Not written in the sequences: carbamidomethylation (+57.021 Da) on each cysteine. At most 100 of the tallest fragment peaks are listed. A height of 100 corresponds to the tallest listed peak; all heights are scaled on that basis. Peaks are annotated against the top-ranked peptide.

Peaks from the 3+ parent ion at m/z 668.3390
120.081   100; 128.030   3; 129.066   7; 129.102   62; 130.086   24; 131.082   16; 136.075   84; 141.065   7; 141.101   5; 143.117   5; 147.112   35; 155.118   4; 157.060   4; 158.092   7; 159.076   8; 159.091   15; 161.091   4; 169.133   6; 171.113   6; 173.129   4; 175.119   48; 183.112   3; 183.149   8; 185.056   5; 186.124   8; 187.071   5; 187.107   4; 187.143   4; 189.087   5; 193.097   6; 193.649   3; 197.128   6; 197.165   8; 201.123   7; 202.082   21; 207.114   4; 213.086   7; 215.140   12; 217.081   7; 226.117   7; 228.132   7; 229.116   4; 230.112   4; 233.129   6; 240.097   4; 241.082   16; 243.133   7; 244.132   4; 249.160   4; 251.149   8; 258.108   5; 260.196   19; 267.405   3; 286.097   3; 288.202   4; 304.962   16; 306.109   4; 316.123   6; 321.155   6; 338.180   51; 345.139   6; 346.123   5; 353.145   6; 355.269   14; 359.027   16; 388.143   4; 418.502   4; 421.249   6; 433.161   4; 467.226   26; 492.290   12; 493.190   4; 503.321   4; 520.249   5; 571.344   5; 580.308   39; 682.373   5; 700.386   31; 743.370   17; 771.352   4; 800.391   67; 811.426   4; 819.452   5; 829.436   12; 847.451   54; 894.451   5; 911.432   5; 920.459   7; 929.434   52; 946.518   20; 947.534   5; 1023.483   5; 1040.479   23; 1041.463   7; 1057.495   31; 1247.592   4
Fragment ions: 175.119 -> y1; 338.180 -> y2; 467.226 -> y3; 580.308 -> y4; 743.370 -> y5; 800.391 -> y6; 929.434 -> y7; 1057.495 -> y8; 355.269 -> b3; 571.344 -> b5; 700.386 -> b6; 847.451 -> b7; 946.518 -> b8; 158.092 -> y1-NH3; 321.155 -> y2-NH3; 911.432 -> y7-H2O; 520.249 -> y8-H2O²⁺; 169.133 -> b3-H2O²⁺; 682.373 -> b6-H2O; 829.436 -> b7-H2O; 159.076 -> int. EG-CO; 173.129 -> int. IS-CO; 183.112 -> int. IS-H2O; 187.071 -> int. EG; 189.087 -> int. SE-CO; 201.123 -> int. IS; 215.140 -> int. LE-CO; 217.081 -> int. SE; 228.132 -> int. VQ; 230.112 -> int. QE-CO; 240.097 -> int. QE-H2O; 243.133 -> int. LE; 258.108 -> int. QE; 346.123 -> int. SEE; 493.190 -> int. SEEF; 120.081 -> F immonium; 136.075 -> Y immonium
Leading candidate: KLISEEFVQEGYLEYR
Reliability: 0.99
Lower-ranked matches: n/a
Modifications: none
Monoisotopic mass: 2002.0048 Da
Bond coverage: 12 of 15
Neutral mass: 2001.995 Da

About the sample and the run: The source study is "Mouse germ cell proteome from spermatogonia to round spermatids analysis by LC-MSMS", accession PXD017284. Origin (species): Mus musculus. Sample conditions: material: male germ cells; fraction: fraction 2. Proteolysis was carried out with trypsin. Spectra from Q Exactive HF, fragmentation method HCD.